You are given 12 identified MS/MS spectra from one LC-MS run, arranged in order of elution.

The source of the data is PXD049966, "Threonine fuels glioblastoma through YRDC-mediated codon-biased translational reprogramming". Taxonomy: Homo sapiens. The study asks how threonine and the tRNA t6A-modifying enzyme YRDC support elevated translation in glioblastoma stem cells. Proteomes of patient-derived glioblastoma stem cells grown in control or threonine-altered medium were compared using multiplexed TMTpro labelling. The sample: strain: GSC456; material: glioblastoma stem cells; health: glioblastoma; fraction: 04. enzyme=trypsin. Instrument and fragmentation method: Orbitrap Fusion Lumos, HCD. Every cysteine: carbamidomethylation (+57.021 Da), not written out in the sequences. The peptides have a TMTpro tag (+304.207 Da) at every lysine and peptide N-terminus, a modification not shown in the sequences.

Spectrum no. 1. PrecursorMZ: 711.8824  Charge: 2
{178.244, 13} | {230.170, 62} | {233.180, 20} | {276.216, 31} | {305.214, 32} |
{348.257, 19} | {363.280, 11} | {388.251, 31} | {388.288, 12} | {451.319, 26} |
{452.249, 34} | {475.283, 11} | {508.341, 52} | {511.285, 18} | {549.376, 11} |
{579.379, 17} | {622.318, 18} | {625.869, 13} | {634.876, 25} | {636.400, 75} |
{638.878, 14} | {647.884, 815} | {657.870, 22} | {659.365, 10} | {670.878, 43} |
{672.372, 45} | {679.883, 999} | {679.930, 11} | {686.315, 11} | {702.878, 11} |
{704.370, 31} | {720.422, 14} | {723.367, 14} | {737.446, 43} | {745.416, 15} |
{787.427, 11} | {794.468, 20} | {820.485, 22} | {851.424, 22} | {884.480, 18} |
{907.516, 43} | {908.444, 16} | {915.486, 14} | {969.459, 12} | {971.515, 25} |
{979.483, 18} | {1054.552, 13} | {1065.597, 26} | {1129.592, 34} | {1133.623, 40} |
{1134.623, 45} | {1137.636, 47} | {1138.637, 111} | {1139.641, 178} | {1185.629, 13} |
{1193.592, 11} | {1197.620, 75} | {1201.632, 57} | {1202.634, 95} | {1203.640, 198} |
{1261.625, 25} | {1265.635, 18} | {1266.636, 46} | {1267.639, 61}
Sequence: M[Oxidation]SM[Oxidation]TGAGK
Reliability: fairly confident
Interpreted peaks: 679.883 -> precursor-CH4SO²⁺ | 636.400 -> y4 | 508.341 -> y2 | 737.446 -> y5 | 907.516 -> y7-CH4SO | 452.249 -> b1 | 305.214 -> whole tag | 451.319 -> y1 | 971.515 -> y7 | 851.424 -> b6-CH4SO | 820.485 -> y6-CH4SO | 511.285 -> a2 | 622.318 -> b3-CH4SO | 884.480 -> y6 | 579.379 -> y3 | 908.444 -> b7-CH4SO | 720.422 -> y5-NH3 | 723.367 -> b4-CH4SO | 475.283 -> b2-CH4SO | 686.315 -> b3 | 702.878 -> precursor-H2O²⁺

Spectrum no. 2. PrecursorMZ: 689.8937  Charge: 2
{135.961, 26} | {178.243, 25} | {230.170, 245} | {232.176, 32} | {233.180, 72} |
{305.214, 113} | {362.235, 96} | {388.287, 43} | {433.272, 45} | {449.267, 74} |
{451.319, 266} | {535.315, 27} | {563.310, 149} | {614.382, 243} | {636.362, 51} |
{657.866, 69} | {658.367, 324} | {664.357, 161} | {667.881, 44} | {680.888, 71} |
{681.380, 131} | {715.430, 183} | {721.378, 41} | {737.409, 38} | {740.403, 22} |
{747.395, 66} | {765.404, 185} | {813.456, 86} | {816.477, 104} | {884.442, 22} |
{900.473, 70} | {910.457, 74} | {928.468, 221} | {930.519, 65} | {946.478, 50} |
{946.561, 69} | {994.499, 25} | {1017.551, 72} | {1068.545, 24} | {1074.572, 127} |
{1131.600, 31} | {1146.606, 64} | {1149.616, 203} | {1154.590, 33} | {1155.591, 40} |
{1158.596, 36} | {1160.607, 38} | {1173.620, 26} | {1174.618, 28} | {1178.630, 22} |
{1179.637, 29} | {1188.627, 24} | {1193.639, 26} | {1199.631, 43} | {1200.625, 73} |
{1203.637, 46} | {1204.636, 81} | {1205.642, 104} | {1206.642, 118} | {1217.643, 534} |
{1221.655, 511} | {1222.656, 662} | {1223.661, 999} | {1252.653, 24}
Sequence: GSNTTYK
Reliability: confident
Interpreted peaks: 451.319 -> y1 | 614.382 -> y2 | 928.468 -> b6 | 765.404 -> b5 | 715.430 -> y3 | 664.357 -> b4 | 563.310 -> b3 | 681.380 -> precursor-NH3²⁺ | 305.214 -> whole tag | 816.477 -> y4 | 362.235 -> b1 | 449.267 -> b2 | 910.457 -> b6-H2O | 1017.551 -> y6 | 680.888 -> precursor-H2O²⁺ | 900.473 -> a6 | 747.395 -> b5-H2O | 930.519 -> y5 | 636.362 -> a4 | 737.409 -> a5 | 535.315 -> a3

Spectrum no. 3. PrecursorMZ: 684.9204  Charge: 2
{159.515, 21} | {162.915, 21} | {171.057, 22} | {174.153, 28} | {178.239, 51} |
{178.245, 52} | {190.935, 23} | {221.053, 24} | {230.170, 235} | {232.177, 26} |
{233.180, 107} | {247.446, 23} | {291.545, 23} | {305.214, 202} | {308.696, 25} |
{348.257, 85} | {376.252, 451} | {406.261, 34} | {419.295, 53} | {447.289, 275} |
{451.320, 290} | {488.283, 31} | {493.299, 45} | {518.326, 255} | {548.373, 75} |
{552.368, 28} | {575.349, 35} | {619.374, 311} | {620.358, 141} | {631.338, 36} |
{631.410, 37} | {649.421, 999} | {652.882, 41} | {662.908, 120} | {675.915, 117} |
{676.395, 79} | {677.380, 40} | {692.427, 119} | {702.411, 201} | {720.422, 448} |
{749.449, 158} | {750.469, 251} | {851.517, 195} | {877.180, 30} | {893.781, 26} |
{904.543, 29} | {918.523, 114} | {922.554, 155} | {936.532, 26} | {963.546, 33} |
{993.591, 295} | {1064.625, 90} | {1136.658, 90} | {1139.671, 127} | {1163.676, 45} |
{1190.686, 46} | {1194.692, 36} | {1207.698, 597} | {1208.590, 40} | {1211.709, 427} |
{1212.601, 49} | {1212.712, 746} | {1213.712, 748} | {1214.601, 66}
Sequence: AAATTPTK
Reliability: confident
Interpreted peaks: 649.421 -> y3 | 376.252 -> b1 | 720.422 -> b5 | 619.374 -> b4 | 993.591 -> y7 | 451.320 -> y1 | 447.289 -> b2 | 518.326 -> b3 | 750.469 -> y4 | 305.214 -> whole tag | 702.411 -> b5-H2O | 851.517 -> y5 | 922.554 -> y6 | 692.427 -> a5 | 675.915 -> precursor-H2O²⁺ | 918.523 -> b7 | 348.257 -> a1 | 419.295 -> a2 | 631.410 -> y3-H2O | 904.543 -> y6-H2O | 552.368 -> y2

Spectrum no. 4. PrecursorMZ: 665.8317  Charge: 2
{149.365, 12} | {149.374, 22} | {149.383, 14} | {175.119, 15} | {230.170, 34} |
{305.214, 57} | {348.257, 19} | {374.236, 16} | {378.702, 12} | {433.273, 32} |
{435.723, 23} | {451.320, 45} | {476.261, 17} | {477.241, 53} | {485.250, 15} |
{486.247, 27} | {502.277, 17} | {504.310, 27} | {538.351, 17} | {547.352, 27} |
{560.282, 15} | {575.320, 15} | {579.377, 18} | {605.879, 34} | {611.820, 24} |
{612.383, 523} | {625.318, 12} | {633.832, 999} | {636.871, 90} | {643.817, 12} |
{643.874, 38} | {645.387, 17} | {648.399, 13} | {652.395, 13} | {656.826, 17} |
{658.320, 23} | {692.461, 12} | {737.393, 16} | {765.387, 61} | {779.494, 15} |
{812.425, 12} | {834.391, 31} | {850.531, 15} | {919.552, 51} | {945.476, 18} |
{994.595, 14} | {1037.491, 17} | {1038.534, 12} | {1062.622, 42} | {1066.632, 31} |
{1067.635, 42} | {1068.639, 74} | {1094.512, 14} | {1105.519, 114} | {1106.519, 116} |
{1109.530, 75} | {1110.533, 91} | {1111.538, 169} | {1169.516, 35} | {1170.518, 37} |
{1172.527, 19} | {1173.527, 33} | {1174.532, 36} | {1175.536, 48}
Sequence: QACTPM[Oxidation]FR
Reliability: fairly confident
Interpreted peaks: 633.832 -> precursor-CH4SO²⁺ | 765.387 -> b4 | 305.214 -> whole tag | 433.273 -> b1 | 834.391 -> y7-CH4SO | 504.310 -> b2 | 945.476 -> b6-CH4SO | 656.826 -> precursor-H2O²⁺ | 502.277 -> y4-CH4SO | 737.393 -> a4 | 175.119 -> y1

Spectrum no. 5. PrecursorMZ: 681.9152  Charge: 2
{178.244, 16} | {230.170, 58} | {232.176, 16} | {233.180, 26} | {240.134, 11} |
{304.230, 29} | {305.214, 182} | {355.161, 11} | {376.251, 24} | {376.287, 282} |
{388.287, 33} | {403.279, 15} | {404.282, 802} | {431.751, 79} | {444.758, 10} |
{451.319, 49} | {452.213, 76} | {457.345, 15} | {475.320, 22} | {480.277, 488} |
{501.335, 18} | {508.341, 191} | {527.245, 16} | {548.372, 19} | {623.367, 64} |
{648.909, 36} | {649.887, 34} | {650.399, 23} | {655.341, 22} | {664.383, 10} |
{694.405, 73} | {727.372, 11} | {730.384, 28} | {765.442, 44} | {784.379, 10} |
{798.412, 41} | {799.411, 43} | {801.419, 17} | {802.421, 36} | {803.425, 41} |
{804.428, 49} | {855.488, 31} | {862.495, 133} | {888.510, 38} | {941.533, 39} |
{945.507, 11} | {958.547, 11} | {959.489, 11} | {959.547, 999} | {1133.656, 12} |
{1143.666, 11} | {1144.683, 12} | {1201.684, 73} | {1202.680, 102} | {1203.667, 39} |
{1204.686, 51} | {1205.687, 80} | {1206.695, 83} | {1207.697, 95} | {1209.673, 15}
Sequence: VPPAADGK
Reliability: confident
Interpreted peaks: 959.547 -> y7 | 404.282 -> b1 | 480.277 -> y7²⁺ | 376.287 -> a1 | 508.341 -> y2 | 305.214 -> whole tag | 862.495 -> y6 | 431.751 -> y6²⁺ | 452.213 -> int PPAAD | 694.405 -> y4 | 623.367 -> y3 | 451.319 -> y1 | 765.442 -> y5 | 941.533 -> y7-H2O | 855.488 -> b6 | 501.335 -> b2 | 240.134 -> int PAA | 355.161 -> int PAAD

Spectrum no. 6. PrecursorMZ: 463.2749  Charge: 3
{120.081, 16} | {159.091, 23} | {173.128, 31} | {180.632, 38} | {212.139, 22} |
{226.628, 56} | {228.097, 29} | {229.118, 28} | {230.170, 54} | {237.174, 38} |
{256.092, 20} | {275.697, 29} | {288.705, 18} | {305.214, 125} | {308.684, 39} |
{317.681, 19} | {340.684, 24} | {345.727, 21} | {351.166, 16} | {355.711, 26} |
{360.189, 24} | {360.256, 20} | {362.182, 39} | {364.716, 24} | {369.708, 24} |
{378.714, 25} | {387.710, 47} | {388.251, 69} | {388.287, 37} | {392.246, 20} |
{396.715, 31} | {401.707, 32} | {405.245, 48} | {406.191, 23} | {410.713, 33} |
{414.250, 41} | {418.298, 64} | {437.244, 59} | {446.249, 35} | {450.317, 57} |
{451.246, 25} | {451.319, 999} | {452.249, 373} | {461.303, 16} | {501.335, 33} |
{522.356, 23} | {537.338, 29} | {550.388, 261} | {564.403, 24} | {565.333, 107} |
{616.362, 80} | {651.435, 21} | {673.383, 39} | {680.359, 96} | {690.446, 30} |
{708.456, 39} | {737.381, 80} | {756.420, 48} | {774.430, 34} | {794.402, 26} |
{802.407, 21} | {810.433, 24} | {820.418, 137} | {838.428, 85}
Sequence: M[Oxidation]LDGTVK
Reliability: confident
Interpreted peaks: 451.319 -> y1 | 452.249 -> b1 | 550.388 -> y2 | 820.418 -> b5-H2O | 305.214 -> whole tag | 565.333 -> b2 | 680.359 -> b3 | 838.428 -> b5 | 737.381 -> b4 | 616.362 -> b3-CH4SO | 708.456 -> y4 | 673.383 -> b4-CH4SO | 774.430 -> b5-CH4SO | 501.335 -> b2-CH4SO | 690.446 -> y4-H2O | 275.697 -> y2²⁺ | 537.338 -> a2 | 229.118 -> int LD | 810.433 -> a5 | 651.435 -> y3 | 345.727 -> y4-H2O²⁺

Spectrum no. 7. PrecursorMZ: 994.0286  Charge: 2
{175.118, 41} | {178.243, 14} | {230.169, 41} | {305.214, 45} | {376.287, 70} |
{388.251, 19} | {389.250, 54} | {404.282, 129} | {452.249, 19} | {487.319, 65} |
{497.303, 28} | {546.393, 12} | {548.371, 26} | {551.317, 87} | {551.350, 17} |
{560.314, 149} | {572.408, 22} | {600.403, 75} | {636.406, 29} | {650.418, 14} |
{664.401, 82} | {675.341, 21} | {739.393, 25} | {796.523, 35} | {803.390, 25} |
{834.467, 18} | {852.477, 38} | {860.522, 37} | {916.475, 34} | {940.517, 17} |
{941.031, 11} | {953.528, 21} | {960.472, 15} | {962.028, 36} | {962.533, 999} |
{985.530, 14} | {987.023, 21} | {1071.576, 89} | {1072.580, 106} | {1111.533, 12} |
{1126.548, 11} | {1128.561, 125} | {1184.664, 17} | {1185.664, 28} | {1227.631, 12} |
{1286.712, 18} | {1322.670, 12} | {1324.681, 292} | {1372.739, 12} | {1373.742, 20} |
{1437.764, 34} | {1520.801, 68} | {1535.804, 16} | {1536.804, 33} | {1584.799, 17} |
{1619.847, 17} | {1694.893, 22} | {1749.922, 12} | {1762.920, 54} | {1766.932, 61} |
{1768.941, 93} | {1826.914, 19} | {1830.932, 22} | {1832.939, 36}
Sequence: M[Oxidation]YSTIPQASALDLTR
Reliability: fairly confident
Interpreted peaks: 1072.580 -> y10 M+1 | 1071.576 -> y10 | 389.250 -> y3 | 305.214 -> whole tag | 175.118 -> y1 | 852.477 -> b5-CH4SO | 962.028 -> precursor-CH4SO²⁺ | 916.475 -> b5 | 739.393 -> b4-CH4SO | 803.390 -> b4 | 1373.742 -> y13 M+1 | 452.249 -> b1 | 1184.664 -> y11 | 1535.804 -> y14 | 1372.739 -> y13
Another precursor seems to contribute: VM[Oxidation]IPVPAGVEDGQTVR/2 at m/z 994.54, with 551.317 -> b2 | 560.314 -> y5 | 664.401 -> b3 | 675.341 -> y6 | 860.522 -> b5 | 960.472 -> y9 | 1128.561 -> y11 | 1227.631 -> y12 | 1324.681 -> y13 | 1437.764 -> y14 | 1584.799 -> y15

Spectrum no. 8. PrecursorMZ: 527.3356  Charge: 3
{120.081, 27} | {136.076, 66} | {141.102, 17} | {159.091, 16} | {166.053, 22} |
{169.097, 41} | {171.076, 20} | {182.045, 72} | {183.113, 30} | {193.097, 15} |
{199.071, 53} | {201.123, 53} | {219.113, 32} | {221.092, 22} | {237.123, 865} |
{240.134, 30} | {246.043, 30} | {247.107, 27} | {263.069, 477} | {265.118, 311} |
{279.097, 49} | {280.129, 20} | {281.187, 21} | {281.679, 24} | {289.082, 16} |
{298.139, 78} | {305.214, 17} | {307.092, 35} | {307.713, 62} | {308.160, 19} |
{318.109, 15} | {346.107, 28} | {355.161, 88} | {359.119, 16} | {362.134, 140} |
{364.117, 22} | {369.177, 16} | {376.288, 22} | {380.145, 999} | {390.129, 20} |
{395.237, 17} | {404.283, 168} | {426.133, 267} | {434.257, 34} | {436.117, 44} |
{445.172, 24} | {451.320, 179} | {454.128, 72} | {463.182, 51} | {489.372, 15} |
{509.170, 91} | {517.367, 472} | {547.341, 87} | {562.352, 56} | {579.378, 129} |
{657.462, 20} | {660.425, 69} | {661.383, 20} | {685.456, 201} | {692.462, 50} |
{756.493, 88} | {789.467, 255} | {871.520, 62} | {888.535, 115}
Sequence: EIIEVLQK
Reliability: confident
Interpreted peaks: 789.467 -> b4 | 451.320 -> y1 | 579.378 -> y2 | 888.535 -> b5 | 547.341 -> b2 | 660.425 -> b3 | 562.352 -> y2-NH3 | 692.462 -> y3 | 434.257 -> b1 | 281.679 -> y2-NH3²⁺ | 305.214 -> whole tag

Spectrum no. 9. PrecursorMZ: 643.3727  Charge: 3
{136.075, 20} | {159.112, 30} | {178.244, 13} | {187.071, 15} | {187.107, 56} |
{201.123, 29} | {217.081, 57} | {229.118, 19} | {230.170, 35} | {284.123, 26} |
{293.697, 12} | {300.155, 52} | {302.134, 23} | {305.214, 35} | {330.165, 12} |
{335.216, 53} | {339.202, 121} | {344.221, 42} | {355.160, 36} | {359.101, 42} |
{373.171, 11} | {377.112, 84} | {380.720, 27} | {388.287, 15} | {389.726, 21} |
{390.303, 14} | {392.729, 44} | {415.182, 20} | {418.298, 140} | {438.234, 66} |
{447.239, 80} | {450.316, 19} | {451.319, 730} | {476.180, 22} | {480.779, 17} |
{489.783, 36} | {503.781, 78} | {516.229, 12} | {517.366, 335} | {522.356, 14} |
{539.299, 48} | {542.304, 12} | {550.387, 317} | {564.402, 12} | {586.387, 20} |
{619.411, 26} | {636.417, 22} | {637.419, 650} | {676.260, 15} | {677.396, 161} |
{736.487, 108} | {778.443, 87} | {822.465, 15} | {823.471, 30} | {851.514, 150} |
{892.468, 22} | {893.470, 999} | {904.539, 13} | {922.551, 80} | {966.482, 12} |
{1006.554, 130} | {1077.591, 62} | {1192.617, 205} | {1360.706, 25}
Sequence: LVCTDIADVSVK
Reliability: confident
Interpreted peaks: 893.470 -> b5 | 451.319 -> y1 | 637.419 -> y3 | 517.366 -> b2 | 550.387 -> y2 | 1192.617 -> b8 | 677.396 -> b3 | 851.514 -> y5 | 418.298 -> b1 | 1006.554 -> b6 | 736.487 -> y4 | 778.443 -> b4 | 377.112 -> int CTD | 922.551 -> y6 | 1077.591 -> b7 | 217.081 -> int TD | 187.107 -> int VS | 300.155 -> int DIA | 359.101 -> int CTD-H2O | 305.214 -> whole tag | 159.112 -> int VS-CO | 201.123 -> int DI-CO | 284.123 -> int DVS-H2O | 619.411 -> y3-H2O | 1360.706 -> b10-H2O | 302.134 -> int DVS | 476.180 -> int VCTD | 415.182 -> int DIAD | 229.118 -> int DI | 187.071 -> int AD | 390.303 -> a1 | 904.539 -> y6-H2O | 330.165 -> int TDI | 373.171 -> int ADVS

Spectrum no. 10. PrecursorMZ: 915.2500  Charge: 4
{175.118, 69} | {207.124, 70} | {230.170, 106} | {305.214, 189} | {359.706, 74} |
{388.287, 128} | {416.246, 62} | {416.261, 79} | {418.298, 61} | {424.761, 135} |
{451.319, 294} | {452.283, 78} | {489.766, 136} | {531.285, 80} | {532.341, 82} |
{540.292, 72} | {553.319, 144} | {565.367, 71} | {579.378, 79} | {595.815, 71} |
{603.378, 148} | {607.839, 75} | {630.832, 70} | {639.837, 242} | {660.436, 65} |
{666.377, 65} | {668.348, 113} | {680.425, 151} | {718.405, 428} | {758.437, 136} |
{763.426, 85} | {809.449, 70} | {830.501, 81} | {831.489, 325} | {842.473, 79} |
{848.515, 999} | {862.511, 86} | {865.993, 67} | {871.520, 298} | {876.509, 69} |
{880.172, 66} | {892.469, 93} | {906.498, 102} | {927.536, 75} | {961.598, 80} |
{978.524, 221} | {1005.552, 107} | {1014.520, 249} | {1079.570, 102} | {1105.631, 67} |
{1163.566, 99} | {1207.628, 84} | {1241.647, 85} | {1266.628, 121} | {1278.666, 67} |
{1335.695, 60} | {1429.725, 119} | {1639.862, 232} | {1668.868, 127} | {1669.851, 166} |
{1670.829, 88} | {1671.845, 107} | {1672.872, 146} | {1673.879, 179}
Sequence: NIADLM[Oxidation]TQAGVEELESENKIPATQK
Reliability: confident
Interpreted peaks: 848.515 -> y5 | 718.405 -> b4 | 831.489 -> b5 | 451.319 -> y1 | 978.524 -> b6 | 305.214 -> whole tag | 680.425 -> y3 | 603.378 -> b3 | 424.761 -> y5²⁺ | 1079.570 -> b7 | 862.511 -> y10²⁺ | 763.426 -> int SENK | 1207.628 -> b8 | 532.341 -> b2 | 830.501 -> y5-H2O | 961.598 -> y6 | 579.378 -> y2 | 1278.666 -> b9 | 660.436 -> int NKI | 416.246 -> y5-NH3²⁺ | 1335.695 -> b10

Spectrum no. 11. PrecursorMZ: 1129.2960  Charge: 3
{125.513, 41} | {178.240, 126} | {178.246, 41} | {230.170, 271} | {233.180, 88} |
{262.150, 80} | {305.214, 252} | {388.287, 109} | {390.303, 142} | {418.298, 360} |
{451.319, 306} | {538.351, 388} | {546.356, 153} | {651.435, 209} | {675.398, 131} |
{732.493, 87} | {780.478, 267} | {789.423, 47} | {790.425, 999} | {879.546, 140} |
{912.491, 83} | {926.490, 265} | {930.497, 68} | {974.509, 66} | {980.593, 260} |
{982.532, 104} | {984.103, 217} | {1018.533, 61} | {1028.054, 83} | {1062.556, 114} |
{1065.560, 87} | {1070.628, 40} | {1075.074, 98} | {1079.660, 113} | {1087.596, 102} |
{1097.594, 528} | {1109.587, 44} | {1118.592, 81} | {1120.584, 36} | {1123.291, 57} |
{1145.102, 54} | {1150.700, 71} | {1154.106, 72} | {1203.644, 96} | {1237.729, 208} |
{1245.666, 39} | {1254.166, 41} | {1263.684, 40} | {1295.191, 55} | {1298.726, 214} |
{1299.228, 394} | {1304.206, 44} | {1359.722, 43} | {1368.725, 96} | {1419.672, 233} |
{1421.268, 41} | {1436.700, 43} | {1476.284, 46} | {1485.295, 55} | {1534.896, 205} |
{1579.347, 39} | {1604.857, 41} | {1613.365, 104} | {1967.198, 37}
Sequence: IQEDPSLCGDKPSISAVTVELSK
Reliability: confident
Interpreted peaks: 790.425 -> b4 | 1299.228 -> y19²⁺ M+1 | 538.351 -> y2 | 418.298 -> b1 | 451.319 -> y1 | 780.478 -> y4 | 926.490 -> b11²⁺ | 980.593 -> y6 | 305.214 -> whole tag | 1419.672 -> b10 | 984.103 -> y13²⁺ | 1298.726 -> y19²⁺ | 651.435 -> y3 | 1237.729 -> y9 | 1534.896 -> y12 | 546.356 -> b2 | 390.303 -> a1 | 879.546 -> y5 | 675.398 -> b3 | 1079.660 -> y7 | 1087.596 -> b7 | 1075.074 -> b14²⁺ | 1203.644 -> b17²⁺ | 1118.592 -> b15²⁺ | 1154.106 -> b16²⁺ | 1150.700 -> y8 | 974.509 -> b6 | 1018.533 -> b13²⁺ | 1123.291 -> precursor-H2O³⁺ | 1295.191 -> b19-NH3²⁺ | 1145.102 -> b16-H2O²⁺ | 1476.284 -> y22-NH3²⁺ | 1109.587 -> b15-H2O²⁺ | 1254.166 -> b18²⁺ | 1967.198 -> y13

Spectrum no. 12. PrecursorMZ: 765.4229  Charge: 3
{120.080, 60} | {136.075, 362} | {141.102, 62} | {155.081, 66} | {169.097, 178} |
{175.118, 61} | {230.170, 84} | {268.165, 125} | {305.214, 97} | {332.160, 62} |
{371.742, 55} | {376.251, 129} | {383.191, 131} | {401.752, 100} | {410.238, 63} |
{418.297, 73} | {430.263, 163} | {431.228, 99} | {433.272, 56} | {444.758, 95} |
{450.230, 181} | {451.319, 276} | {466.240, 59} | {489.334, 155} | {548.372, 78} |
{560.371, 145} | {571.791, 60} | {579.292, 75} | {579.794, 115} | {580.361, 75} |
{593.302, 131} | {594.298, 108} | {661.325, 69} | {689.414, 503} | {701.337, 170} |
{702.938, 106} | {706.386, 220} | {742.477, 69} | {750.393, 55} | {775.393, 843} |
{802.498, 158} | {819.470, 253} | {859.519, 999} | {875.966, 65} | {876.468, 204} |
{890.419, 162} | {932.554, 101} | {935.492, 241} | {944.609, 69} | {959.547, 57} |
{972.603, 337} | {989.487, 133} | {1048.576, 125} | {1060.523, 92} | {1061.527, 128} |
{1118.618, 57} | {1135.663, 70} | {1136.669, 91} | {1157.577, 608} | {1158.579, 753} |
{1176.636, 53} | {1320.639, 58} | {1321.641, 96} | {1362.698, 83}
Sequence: QCLILGEQIDLLQQYR
Reliability: confident
Interpreted peaks: 136.075 -> Imm-Y | 819.470 -> b4 | 935.492 -> y7 | 706.386 -> b3 | 593.302 -> b2 | 1048.576 -> y8 | 594.298 -> y4 | 932.554 -> b5 | 305.214 -> whole tag | 1362.698 -> y11 | 175.118 -> y1 | 466.240 -> y3 | 1118.618 -> b7 | 433.272 -> b1 | 1176.636 -> y9
Another precursor seems to contribute: AIAELGIYPAVDPLDSTSR/3 at m/z 764.75, with 450.230 -> y4 | 489.334 -> b2 | 560.371 -> b3 | 689.414 -> b4 | 775.393 -> y7 | 802.498 -> b5 | 859.519 -> b6 | 890.419 -> y8 | 972.603 -> b7 | 989.487 -> y9 | 1060.523 -> y10 | 1135.663 -> b8 | 1157.577 -> y11 | 1320.639 -> y12